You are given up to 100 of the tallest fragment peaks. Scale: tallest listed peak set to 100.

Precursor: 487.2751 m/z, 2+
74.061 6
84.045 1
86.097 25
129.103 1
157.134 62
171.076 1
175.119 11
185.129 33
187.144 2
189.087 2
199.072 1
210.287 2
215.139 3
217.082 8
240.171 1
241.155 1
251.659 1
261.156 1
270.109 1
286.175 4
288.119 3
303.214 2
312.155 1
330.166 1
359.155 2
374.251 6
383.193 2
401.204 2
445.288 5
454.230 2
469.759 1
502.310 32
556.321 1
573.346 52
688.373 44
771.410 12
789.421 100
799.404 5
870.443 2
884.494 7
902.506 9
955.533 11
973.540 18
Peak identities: 74.06 (Imm-T), 86.10 (Imm-L/I), 157.13 (a2), 175.12 (y1), 185.13 (b2), 187.14 (LT-CO internal), 189.09 (TD-CO internal), 199.07 (TD-H2O internal), 215.14 (LT internal), 217.08 (TD internal), 251.66 (y5²⁺), 270.11 (TDA-H2O internal), 286.18 (b3), 288.12 (TDA internal), 303.21 (y2), 312.16 (LTD-H2O internal), 330.17 (LTD internal), 374.25 (y3), 383.19 (b4-H2O), 401.20 (b4), 445.29 (y4), 454.23 (b5-H2O), 502.31 (y5), 556.32 (y6-NH3), 573.35 (y6), 688.37 (y7), 771.41 (y8-H2O), 789.42 (y8), 884.49 (y9-H2O), 902.51 (y9), 973.54 (precursor)
Top hit: ALTDAGAAKR (confidence 0.99)
Modifications: none; Molecular formula: C40H72N14O14; Mass error: +0.4 ppm; Cleavages seen: 9 of 9; From protein: Peptide/opine/nickel ABC uptake transporter, substrate-binding protein (NCAV_0776, A0A2K5AQR5); Location: 183-192; Taxon: Candidatus Nitrosocaldus; Stretches of unproven order: none

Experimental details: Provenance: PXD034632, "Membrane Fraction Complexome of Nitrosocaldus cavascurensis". The sample was prepared from Candidatus Nitrosocaldus cavascurensis. Experimental condition: material: cell membrane fraction; medium: freshwater medium with 1 mM ammonium chloride and 1 mM pyruvate; setting: bioreactor batch culture at 68 °C, pH 7.0; extract: n-dodecyl-beta-D-maltoside solubilized membrane proteins, blue-native PAGE gel bands. Proteins were digested with trypsin. Tandem mass spectra were obtained on Q Exactive HF. The software merged each recognised isotope cluster into one peak at charge 1.